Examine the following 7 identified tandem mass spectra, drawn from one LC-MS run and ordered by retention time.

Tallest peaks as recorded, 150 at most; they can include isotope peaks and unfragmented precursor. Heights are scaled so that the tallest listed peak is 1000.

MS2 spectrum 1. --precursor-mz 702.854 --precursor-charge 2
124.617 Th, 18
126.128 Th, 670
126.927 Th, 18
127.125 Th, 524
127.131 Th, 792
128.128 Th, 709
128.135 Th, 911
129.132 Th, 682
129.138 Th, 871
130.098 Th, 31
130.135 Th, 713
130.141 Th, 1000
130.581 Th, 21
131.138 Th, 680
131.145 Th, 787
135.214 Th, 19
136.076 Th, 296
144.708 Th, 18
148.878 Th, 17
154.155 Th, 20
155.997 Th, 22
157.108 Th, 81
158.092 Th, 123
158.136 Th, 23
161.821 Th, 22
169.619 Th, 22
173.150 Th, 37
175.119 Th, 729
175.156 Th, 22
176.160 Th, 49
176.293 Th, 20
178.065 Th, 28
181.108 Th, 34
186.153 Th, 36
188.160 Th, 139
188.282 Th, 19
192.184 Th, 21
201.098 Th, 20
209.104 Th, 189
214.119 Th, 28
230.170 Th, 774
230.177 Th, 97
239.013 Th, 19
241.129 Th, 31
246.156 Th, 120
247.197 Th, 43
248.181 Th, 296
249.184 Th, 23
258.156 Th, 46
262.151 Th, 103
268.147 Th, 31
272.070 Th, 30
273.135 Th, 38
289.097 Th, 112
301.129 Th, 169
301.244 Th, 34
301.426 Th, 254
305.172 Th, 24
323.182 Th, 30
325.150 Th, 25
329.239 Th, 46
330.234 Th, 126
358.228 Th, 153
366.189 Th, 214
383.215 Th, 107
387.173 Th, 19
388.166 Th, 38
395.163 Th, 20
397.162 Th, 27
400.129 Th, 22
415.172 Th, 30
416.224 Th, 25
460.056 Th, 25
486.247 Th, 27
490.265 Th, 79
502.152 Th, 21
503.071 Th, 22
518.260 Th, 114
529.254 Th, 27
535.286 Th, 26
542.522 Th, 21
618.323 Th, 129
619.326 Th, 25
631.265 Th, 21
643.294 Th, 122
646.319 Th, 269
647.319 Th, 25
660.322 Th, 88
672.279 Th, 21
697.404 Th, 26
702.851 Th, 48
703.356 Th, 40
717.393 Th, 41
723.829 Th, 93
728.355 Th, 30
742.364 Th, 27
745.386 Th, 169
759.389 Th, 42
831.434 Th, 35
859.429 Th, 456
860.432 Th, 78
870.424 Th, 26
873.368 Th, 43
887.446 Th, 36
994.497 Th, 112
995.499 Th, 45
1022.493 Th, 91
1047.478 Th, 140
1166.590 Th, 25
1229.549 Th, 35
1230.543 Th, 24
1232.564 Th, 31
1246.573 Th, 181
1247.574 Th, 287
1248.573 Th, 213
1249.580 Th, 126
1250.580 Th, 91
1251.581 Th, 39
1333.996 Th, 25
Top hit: [+229.1629]-QC[+57.0215]QVNYHAR [firm, 99%]
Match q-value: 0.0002
Protein's organism: Mus musculus
Order taken from the database: none
Interpreted peaks:
- 130.14: reporter
- 128.14: reporter
- 129.14: reporter
- 127.13: reporter
- 131.15: reporter
- 230.17: whole tag
- 175.12: y1
- 130.14: reporter
- 128.13: reporter
- 129.13: reporter
- 131.14: reporter
- 126.13: reporter
- 127.13: reporter
- 859.43: b5
- 136.08: Imm-Y
- 646.32: b3
- 366.19: y3-17
- 209.10: int. HA
- 301.13: int. YH
- 745.39: b4
- 358.23: b1
- 1047.48: y8
- 618.32: a3
- 330.23: a1
- 158.09: y1-17
- 643.29: y5-17
- 246.16: y2
- 518.26: b2
- 289.10: int. C[+57.0215]Q
- 994.50: a6
- 383.22: y3
- 1022.49: b6
- 660.32: y5
- 157.11: y1-18
- 490.27: a2
- 860.43: b5 13C
- 702.85: p^2
- 995.50: a6 13C
- 759.39: y6
- 717.39: a4
- 703.36: p^2 13C
- 273.14: int. YH-28
- 388.17: int. C[+57.0215]QV
- 887.45: y7
- 831.43: a5
- 181.11: int. HA-28
- 415.17: int. NYH
- 728.36: b4-17
- 214.12: int. VN
- 529.25: y4-17
- 742.36: y6-17
- 870.42: y7-17
- 647.32: b3 13C
- 619.33: a3 13C

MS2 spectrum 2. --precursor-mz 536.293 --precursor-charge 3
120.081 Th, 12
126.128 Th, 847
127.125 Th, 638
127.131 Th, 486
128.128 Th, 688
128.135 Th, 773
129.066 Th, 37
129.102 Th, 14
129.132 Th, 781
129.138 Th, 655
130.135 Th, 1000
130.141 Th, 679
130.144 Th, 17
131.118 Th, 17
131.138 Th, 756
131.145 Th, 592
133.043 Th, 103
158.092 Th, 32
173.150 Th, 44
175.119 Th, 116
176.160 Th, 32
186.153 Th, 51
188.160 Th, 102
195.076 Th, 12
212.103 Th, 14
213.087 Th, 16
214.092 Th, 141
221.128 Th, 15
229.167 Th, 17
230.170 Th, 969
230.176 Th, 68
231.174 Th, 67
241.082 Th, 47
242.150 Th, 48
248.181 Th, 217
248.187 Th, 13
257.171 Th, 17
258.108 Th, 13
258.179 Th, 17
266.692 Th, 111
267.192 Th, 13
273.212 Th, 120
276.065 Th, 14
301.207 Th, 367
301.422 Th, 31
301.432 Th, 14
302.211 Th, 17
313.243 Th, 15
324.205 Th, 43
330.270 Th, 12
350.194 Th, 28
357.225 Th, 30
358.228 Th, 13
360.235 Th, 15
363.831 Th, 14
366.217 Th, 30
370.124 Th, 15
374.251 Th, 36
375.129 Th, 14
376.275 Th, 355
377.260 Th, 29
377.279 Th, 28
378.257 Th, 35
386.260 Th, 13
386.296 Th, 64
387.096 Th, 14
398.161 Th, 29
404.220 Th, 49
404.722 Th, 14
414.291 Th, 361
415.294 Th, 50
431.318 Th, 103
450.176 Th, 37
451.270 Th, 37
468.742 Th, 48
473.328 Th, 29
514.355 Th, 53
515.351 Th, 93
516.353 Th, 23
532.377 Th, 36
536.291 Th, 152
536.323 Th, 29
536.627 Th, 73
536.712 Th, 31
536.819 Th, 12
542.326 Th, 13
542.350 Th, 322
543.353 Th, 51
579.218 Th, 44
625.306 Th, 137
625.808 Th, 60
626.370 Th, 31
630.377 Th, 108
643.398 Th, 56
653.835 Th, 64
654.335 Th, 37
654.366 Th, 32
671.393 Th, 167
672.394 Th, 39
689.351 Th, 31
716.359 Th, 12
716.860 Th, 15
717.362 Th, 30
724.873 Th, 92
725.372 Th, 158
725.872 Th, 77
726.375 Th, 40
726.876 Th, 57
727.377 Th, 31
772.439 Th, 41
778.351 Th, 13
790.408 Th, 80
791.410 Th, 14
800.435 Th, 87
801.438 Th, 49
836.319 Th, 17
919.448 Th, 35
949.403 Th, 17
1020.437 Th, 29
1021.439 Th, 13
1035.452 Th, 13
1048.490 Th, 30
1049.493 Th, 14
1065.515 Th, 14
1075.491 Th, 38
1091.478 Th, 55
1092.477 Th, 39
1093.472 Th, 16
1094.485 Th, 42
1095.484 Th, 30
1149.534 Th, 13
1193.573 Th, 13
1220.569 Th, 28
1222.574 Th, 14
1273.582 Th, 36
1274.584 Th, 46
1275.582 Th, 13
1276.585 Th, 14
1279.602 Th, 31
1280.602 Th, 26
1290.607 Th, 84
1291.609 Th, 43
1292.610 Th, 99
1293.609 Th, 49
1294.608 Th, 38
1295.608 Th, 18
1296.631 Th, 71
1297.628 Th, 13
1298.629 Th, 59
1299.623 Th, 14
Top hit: [+229.1629]-ALQEEC[+57.0215]DRK[+229.1629] [firm, 99%]
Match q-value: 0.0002
Protein's organism: Mus musculus
Order taken from the database: none
Interpreted peaks:
- 130.14: reporter
- 230.17: whole tag
- 126.13: reporter
- 129.13: reporter
- 128.14: reporter
- 131.14: reporter
- 128.13: reporter
- 130.14: reporter
- 129.14: reporter
- 127.13: reporter
- 131.15: reporter
- 127.13: reporter
- 301.21: b1
- 414.29: b2
- 376.28: y1
- 542.35: b3
- 671.39: b4
- 536.29: p^3
- 273.21: a1
- 266.69: y2^2
- 630.38: y3-17
- 133.04: Imm-C(cam)
- 515.35: y2-17
- 800.44: b5
- 790.41: y4-17
- 536.63: p^3 13C
- 231.17: whole tag 13C
- 653.84: y8^2
- 386.30: a2
- 643.40: a4
- 514.36: a3
- 543.35: b3 13C
- 415.29: b2 13C
- 801.44: b5 13C
- 404.22: y4^2
- 468.74: y5^2
- 242.15: int. LQ
- 324.21: y3^2
- 772.44: a5
- 672.39: b4 13C
- 1075.49: b7
- 654.34: y8^2 13C
- 532.38: y2
- 919.45: y5-17
- 654.37: b4-17
- 1048.49: y6-17
- 377.28: y1 13C
- 516.35: y2-17 13C
- 258.18: y2-17^2
- 302.21: b1 13C
- 130.14: reporter
- 1049.49: y6-17 13C
- 791.41: y4-17 13C
- 276.07: int. C[+57.0215]D
- 404.72: y4^2 13C
- 1065.52: y6
- 1193.57: y7
- 258.11: int. QE
- 267.19: y2^2 13C

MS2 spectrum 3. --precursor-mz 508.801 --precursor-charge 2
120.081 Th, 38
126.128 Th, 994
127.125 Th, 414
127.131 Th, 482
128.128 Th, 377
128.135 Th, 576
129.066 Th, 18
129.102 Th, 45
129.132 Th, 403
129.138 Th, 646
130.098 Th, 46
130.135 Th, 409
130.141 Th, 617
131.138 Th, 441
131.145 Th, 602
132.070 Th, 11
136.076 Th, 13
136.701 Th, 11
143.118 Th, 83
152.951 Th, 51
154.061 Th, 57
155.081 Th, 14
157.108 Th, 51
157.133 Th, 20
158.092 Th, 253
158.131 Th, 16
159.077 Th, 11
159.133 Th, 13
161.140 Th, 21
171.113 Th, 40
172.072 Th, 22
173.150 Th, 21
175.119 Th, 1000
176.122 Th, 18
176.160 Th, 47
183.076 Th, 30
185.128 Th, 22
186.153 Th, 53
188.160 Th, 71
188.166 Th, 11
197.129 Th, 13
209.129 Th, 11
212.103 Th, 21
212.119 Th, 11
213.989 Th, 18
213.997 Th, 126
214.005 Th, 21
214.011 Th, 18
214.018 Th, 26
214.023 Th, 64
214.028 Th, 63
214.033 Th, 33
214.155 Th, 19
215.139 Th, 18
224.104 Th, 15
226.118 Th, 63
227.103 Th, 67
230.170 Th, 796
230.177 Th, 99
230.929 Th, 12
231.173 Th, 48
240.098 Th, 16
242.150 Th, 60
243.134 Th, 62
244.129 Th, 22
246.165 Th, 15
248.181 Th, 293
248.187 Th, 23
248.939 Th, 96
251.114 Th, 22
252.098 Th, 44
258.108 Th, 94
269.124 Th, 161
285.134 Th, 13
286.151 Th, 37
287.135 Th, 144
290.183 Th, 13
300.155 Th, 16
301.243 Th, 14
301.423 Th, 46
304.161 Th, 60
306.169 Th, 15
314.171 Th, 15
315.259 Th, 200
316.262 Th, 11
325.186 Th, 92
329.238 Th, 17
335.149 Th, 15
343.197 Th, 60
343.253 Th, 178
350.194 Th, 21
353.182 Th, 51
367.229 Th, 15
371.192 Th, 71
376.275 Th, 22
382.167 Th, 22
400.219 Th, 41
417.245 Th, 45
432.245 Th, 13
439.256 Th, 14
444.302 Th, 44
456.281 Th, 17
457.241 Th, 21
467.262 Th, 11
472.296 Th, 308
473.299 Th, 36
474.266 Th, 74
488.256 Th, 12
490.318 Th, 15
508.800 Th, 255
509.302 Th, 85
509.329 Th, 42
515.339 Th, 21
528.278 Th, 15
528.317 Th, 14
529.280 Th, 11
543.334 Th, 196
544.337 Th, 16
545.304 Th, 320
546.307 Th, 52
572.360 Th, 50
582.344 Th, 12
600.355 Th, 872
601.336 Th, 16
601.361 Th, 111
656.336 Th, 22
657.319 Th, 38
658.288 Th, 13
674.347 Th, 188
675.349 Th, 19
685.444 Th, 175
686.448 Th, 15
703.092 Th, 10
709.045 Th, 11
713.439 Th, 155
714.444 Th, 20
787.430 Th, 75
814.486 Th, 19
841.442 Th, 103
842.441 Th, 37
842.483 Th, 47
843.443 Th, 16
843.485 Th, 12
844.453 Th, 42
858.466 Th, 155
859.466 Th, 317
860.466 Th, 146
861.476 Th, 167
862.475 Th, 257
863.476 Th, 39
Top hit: [+229.1629]-IEAGIER [firm, 99%]
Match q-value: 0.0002
Protein's organism: Mus musculus
Order taken from the database: none
Interpreted peaks:
- 175.12: y1
- 126.13: reporter
- 600.36: b4
- 230.17: whole tag
- 129.14: reporter
- 130.14: reporter
- 131.15: reporter
- 128.14: reporter
- 127.13: reporter
- 131.14: reporter
- 127.13: reporter
- 130.14: reporter
- 129.13: reporter
- 128.13: reporter
- 545.30: y5
- 472.30: b2
- 508.80: p^2
- 158.09: y1-17
- 315.26: a1
- 543.33: b3
- 674.35: y6
- 343.25: b1
- 685.44: a5
- 713.44: b5
- 287.14: y2-17
- 601.36: b4 13C
- 258.11: int. EAG
- 509.30: p^2 13C
- 143.12: int. GI-28
- 474.27: y4
- 371.19: int. EAGI
- 243.13: int. IE
- 242.15: int. AGI
- 304.16: y2
- 546.31: y5 13C
- 157.11: y1-18
- 572.36: a4
- 231.17: whole tag 13C
- 842.48: b6
- 417.25: y3
- 444.30: a2
- 400.22: y3-17
- 171.11: int. GI
- 657.32: y6-17
- 286.15: y2-18
- 473.30: b2 13C
- 656.34: y6-18
- 457.24: y4-17
- 515.34: a3
- 714.44: b5 13C
- 675.35: y6 13C
- 814.49: a6
- 176.12: y1 13C
- 129.07: int. AG
- 215.14: int. IE-28
- 240.10: int. EAG-18
- 300.16: int. GIE
- 544.34: b3 13C
- 528.28: y5-17
- 686.45: a5 13C
- 843.49: b6 13C
- 582.34: b4-18
- 316.26: a1 13C
- 529.28: y5-17 13C

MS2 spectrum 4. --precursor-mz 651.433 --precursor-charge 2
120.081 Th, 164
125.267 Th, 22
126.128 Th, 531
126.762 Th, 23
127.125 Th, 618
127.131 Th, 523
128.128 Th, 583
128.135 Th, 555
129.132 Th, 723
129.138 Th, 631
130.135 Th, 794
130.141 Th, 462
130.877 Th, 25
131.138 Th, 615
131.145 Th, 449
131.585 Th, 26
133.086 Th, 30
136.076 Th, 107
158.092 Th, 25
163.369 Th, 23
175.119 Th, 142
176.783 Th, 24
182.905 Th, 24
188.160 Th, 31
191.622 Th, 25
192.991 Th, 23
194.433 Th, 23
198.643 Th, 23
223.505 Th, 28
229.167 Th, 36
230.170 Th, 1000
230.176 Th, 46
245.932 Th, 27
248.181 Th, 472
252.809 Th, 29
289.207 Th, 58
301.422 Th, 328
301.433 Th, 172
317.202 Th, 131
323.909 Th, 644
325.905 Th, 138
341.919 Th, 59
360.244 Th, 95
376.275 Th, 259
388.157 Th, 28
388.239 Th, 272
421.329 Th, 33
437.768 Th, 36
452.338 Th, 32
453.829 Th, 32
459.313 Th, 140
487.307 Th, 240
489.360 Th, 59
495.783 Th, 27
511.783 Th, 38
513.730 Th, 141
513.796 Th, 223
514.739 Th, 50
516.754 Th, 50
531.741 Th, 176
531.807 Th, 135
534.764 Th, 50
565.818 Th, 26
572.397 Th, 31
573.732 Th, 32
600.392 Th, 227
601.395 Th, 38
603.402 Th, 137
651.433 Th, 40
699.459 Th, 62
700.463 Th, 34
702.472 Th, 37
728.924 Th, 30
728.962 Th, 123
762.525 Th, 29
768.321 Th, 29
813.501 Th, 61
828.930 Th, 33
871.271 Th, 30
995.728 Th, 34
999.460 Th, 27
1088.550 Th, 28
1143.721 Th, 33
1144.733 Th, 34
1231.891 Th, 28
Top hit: [+229.1629]-SAVLVNLK[+229.1629] [firm, 99%]
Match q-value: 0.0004
Protein's organism: Mus musculus
Order taken from the database: none
Interpreted peaks:
- 230.17: whole tag
- 130.14: reporter
- 129.13: reporter
- 129.14: reporter
- 127.13: reporter
- 131.14: reporter
- 128.13: reporter
- 128.14: reporter
- 126.13: reporter
- 127.13: reporter
- 130.14: reporter
- 131.15: reporter
- 388.24: b2
- 376.28: y1
- 487.31: b3
- 600.39: b4
- 459.31: a3
- 603.40: y3
- 317.20: b1
- 360.24: a2
- 699.46: b5
- 813.50: b6
- 489.36: y2
- 289.21: a1
- 651.43: p^2
- 601.40: b4 13C
- 702.47: y4
- 700.46: b5 13C
- 572.40: a4

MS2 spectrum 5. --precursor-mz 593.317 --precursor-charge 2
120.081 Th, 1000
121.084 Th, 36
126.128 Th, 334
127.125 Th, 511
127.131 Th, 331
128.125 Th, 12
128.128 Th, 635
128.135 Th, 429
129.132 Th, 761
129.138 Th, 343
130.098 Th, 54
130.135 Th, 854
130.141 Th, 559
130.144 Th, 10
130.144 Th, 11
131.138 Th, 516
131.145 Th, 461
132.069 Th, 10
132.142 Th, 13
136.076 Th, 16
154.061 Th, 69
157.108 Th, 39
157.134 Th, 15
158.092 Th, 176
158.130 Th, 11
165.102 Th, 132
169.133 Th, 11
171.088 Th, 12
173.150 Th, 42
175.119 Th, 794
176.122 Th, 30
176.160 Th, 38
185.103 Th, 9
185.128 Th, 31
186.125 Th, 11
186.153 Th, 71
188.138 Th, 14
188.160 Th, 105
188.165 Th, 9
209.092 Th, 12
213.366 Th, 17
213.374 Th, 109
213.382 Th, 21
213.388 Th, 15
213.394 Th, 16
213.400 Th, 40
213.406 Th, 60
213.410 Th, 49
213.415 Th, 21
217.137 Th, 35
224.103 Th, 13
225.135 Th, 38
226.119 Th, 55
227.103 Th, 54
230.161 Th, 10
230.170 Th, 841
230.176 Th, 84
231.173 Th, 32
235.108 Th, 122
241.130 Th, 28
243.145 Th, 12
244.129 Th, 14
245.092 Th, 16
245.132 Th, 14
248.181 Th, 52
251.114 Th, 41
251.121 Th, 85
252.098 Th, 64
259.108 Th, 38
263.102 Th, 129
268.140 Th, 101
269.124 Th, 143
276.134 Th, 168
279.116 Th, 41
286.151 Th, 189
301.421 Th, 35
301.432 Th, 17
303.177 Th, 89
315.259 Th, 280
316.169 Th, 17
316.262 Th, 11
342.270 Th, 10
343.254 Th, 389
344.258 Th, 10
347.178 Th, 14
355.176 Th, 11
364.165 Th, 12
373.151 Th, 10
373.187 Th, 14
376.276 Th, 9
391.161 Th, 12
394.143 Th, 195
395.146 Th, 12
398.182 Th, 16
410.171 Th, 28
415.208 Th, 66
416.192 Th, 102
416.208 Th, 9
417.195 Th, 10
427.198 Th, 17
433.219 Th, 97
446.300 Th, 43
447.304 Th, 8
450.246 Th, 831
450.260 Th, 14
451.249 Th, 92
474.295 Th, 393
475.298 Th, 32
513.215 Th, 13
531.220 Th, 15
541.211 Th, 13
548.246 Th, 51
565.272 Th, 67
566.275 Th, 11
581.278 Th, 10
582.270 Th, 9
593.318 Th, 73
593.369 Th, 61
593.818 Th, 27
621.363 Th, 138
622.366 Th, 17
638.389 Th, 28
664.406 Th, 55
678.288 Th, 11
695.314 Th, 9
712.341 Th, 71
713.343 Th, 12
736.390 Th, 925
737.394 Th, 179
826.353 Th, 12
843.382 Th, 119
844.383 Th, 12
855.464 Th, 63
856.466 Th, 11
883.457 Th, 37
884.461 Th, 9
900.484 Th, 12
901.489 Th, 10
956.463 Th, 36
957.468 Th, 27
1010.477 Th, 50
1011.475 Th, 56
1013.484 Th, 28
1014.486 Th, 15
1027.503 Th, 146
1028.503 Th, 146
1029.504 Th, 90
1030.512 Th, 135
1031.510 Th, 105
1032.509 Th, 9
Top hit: [+229.1629]-LMFDFQR [firm, 99%]
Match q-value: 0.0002
Protein's organism: Mus musculus
Order taken from the database: none
Interpreted peaks:
- 120.08: Imm-F
- 736.39: b4
- 130.14: reporter
- 230.17: whole tag
- 450.25: y3
- 175.12: y1
- 129.13: reporter
- 128.13: reporter
- 130.14: reporter
- 131.14: reporter
- 127.13: reporter
- 131.15: reporter
- 128.14: reporter
- 474.30: b2
- 343.25: b1
- 129.14: reporter
- 126.13: reporter
- 127.13: reporter
- 315.26: a1
- 394.14: int. MFD
- 286.15: y2-17
- 737.39: b4 13C
- 158.09: y1-17
- 276.13: int. FQ
- 621.36: b3
- 263.10: int. FD
- 235.11: int. FD-28
- 843.38: y6
- 433.22: y3-17
- 451.25: y3 13C
- 303.18: y2
- 251.12: int. MF-28
- 593.32: p^2
- 712.34: y5
- 565.27: y4
- 855.46: a5
- 548.25: y4-17
- 446.30: a2
- 279.12: int. MF
- 157.11: y1-18
- 883.46: b5
- 121.08: Imm-F 13C
- 475.30: b2 13C
- 231.17: whole tag 13C
- 176.12: y1 13C
- 410.17: int. FDF
- 593.82: p^2 13C
- 622.37: b3 13C
- 132.14: reporter 13C
- 541.21: int. MFDF
- 395.15: int. MFD 13C
- 128.13: reporter
- 826.35: y6-17
- 713.34: y5 13C
- 844.38: y6 13C
- 391.16: int. DFQ
- 130.14: reporter
- 856.47: a5 13C
- 566.28: y4 13C
- 316.26: a1 13C
- 344.26: b1 13C
- 130.14: reporter
- 695.31: y5-17
- 884.46: b5 13C
- 447.30: a2 13C

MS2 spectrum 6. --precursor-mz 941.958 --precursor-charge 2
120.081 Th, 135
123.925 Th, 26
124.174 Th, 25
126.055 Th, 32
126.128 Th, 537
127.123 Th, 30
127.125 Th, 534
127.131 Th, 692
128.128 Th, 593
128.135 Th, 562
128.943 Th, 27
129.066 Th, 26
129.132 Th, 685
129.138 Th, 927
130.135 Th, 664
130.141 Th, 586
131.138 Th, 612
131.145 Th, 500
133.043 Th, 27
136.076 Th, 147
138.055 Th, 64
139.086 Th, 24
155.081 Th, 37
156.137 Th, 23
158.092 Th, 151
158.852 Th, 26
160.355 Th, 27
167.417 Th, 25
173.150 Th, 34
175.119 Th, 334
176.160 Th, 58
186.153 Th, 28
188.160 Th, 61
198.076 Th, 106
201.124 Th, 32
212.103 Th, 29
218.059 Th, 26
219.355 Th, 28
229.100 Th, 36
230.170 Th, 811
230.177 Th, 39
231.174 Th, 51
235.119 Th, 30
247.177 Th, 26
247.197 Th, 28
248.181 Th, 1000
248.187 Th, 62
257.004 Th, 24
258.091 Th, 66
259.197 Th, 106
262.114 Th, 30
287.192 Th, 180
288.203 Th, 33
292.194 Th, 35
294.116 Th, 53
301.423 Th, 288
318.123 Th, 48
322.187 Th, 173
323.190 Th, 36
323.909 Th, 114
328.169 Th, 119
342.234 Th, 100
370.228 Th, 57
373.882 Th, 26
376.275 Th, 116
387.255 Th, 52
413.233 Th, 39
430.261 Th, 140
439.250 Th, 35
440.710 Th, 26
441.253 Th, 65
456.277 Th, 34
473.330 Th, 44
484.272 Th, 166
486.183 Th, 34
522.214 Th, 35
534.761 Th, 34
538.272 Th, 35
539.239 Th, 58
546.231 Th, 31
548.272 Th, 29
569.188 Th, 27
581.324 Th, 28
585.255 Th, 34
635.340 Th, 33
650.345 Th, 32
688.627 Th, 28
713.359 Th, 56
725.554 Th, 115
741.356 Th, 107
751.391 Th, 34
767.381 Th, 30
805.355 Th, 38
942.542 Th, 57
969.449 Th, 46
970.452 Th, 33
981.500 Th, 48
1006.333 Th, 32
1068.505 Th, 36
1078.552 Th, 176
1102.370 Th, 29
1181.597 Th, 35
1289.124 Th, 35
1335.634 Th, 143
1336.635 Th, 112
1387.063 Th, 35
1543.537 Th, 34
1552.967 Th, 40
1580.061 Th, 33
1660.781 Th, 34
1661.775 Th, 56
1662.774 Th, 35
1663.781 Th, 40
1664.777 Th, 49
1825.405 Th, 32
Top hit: [+229.1629]-GM[+15.9949]NPC[+57.0215]PMVLVFGC[+57.0215]R [firm, 99%]
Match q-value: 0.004
Protein's organism: Mus musculus
Order taken from the database: M2-N3, P4-C5, M7-V8, L9-V10, F11-C13
Interpreted peaks:
- 129.14: reporter
- 230.17: whole tag
- 127.13: reporter
- 129.13: reporter
- 130.14: reporter
- 131.14: reporter
- 128.13: reporter
- 130.14: reporter
- 128.14: reporter
- 126.13: reporter
- 127.13: reporter
- 131.15: reporter
- 175.12: y1
- 287.19: b1
- 1078.55: y9
- 484.27: b3-64
- 158.09: y1-17
- 1335.63: y11
- 120.08: Imm-F
- 328.17: int. PMV
- 1336.64: y11 13C
- 741.36: b5-64
- 259.20: a1
- 441.25: int. PMVL
- 539.24: y4
- 370.23: b2-64
- 231.17: whole tag 13C
- 318.12: y2-17
- 981.50: y8
- 969.45: b7-64
- 805.36: b5
- 1181.60: b9-64
- 522.21: y4-17
- 751.39: y6
- 486.18: int. PC[+57.0215]PM
- 585.26: int. PC[+57.0215]PMV
- 970.45: b7-64 13C
- 127.12: reporter
- 548.27: b3
- 581.32: b4-64
- 133.04: Imm-C(cam)

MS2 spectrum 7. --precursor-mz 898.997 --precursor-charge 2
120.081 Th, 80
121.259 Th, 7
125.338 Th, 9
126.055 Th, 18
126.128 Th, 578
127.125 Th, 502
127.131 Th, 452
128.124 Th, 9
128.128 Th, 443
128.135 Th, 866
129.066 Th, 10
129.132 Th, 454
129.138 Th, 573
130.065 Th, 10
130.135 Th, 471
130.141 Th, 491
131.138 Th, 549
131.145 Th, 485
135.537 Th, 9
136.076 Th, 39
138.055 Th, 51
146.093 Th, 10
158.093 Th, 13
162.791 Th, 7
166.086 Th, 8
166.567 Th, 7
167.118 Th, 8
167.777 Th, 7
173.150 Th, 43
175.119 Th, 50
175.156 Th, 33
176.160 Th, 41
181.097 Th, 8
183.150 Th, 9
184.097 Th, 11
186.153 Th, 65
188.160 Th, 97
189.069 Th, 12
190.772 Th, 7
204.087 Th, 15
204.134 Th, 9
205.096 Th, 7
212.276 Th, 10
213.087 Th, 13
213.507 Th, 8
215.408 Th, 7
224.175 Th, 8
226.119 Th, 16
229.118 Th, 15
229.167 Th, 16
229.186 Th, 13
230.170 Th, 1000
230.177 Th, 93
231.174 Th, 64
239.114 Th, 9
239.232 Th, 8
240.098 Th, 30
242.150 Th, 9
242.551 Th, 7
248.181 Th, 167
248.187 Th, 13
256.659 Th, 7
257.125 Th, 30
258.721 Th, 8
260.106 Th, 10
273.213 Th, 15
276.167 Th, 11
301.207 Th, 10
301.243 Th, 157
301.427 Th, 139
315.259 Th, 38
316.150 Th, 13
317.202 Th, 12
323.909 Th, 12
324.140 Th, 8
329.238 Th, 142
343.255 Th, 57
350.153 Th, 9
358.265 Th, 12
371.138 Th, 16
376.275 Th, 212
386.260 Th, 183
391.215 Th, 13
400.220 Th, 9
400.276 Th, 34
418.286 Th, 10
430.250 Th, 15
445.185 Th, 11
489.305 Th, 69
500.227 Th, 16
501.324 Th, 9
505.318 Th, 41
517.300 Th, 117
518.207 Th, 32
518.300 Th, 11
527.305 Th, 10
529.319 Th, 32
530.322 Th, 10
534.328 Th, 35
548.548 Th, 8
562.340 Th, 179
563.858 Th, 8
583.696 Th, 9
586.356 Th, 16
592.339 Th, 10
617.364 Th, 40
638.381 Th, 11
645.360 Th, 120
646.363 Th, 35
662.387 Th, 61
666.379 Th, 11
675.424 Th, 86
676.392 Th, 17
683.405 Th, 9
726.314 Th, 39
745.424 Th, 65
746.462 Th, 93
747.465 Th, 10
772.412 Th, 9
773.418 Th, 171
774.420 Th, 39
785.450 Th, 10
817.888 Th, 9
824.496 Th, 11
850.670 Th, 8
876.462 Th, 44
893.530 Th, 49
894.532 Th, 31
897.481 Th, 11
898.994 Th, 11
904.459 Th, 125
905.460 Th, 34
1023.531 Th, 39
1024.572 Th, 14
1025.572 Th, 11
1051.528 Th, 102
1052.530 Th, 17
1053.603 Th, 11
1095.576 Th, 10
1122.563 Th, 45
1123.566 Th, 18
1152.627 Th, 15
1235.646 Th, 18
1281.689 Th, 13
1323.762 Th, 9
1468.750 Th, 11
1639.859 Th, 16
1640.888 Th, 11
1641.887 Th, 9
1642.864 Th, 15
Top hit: [+229.1629]-VGMQQMFALGEK[+229.1629] [firm, 99%]
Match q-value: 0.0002
Protein's organism: Mus musculus
Order taken from the database: none
Interpreted peaks:
- 230.17: whole tag
- 128.14: reporter
- 126.13: reporter
- 129.14: reporter
- 131.14: reporter
- 127.13: reporter
- 130.14: reporter
- 131.15: reporter
- 130.14: reporter
- 129.13: reporter
- 127.13: reporter
- 128.13: reporter
- 376.28: y1
- 386.26: b2
- 562.34: y3
- 773.42: b5
- 301.24: a1
- 329.24: b1
- 904.46: b6
- 645.36: b4
- 517.30: b3
- 1051.53: b7
- 746.46: y5
- 675.42: y4
- 120.08: Imm-F
- 489.31: a3
- 745.42: a5
- 231.17: whole tag 13C
- 893.53: y6
- 1122.56: b8
- 876.46: a6
- 505.32: y2
- 617.36: a4
- 1023.53: a7
- 774.42: b5 13C
- 646.36: b4 13C
- 905.46: b6 13C
- 894.53: y6 13C
- 257.13: int. QQ
- 1123.57: b8 13C
- 1235.65: b9
- 1052.53: b7 13C
- 1152.63: y8
- 1024.57: y7
- 189.07: int. GM
- 358.27: a2
- 1468.75: y11
- 898.99: p^2
- 1025.57: y7 13C
- 445.19: int. GMQQ
- 518.30: b3 13C
- 260.11: int. MQ
- 747.47: y5 13C
- 128.12: reporter
- 242.15: int. ALG
- 350.15: int. MFA

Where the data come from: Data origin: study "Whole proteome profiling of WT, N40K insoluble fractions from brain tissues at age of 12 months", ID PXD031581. Sample organism: Mus musculus. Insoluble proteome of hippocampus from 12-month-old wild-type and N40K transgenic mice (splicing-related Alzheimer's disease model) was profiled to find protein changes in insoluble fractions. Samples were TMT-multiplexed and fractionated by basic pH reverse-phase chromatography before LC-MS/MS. The sample: run type: fraction series; material: hippocampus; time: 12 months of age; extract: RIPA-insoluble fraction (8 M urea, 2% SDS); tmt mix: wild type and N40K transgenic; fraction: 30. Cleaved with trypsin. The fragmentation method was HCD, and the measurements were made on Q Exactive HF.